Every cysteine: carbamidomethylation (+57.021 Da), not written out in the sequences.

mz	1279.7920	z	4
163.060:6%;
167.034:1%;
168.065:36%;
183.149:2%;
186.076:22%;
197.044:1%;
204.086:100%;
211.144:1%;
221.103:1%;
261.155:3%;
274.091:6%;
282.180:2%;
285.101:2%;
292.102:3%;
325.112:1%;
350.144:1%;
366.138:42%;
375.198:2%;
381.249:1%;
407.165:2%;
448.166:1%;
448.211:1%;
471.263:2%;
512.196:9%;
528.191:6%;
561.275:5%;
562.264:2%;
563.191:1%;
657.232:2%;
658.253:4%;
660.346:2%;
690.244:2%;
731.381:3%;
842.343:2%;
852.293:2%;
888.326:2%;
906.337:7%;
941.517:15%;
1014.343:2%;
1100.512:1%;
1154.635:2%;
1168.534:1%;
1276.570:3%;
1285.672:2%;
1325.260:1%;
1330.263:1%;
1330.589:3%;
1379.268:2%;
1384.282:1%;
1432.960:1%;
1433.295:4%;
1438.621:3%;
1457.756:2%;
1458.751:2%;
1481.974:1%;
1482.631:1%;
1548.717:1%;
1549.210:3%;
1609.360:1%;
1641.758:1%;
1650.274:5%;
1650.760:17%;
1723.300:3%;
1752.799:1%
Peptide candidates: {"M(ox)HYDQSQPPYYN(HexNAc3Hex6Fuc1NeuAc1)VTAMNVPIAVWNGGK with an M+1 precursor": 0.90}
Molecular formula: C216H328N40O98S2; Calculated monoisotopic mass: 5114.1354 Da; Share of listed intensity explained: 82%; Bond coverage: 13 of 26; Order not fixed by the main ion series: M1-H2, Q5-Q7, P8-V13, T14-A15, N17-V18, P19-I20, G25-K27
Peak assignments:
168.065 HexNAc-2H2O
183.149 internal-PI-CO
186.076 HexNAc-H2O
204.086 HexNAc
211.144 internal-PI
221.103 b2-CH4SO
261.155 y3
274.091 NeuAc-H2O
282.180 internal-PIA
285.101 b2
292.102 NeuAc
366.138 HexHexNAc
375.198 y4
381.249 internal-VPIA
448.166 b3
471.263 y9^2
512.196 HexHexNAcFuc
528.191 Hex2HexNAc
561.275 y5
563.191 b4
657.232 HexHexNAcNeuAc
660.346 y6
731.381 y7
842.343 b7-CH4SO
888.326 b7-H2O
906.337 b7
941.517 y9
1100.512 Y1^3
1154.635 y11
1285.672 y12
1330.263 Y5^3
1330.589 Y5^3 M+1
1457.756 y14
1458.751 y14 M+1
1548.717 Y0^2
1549.210 Y0^2 M+1
1650.274 Y1^2
1723.300 Y1+Fuc^2

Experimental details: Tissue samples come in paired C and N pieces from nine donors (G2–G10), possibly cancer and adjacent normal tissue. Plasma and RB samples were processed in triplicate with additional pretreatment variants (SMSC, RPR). Digestion of the proteins employed trypsin. The data were collected using HCD fragmentation.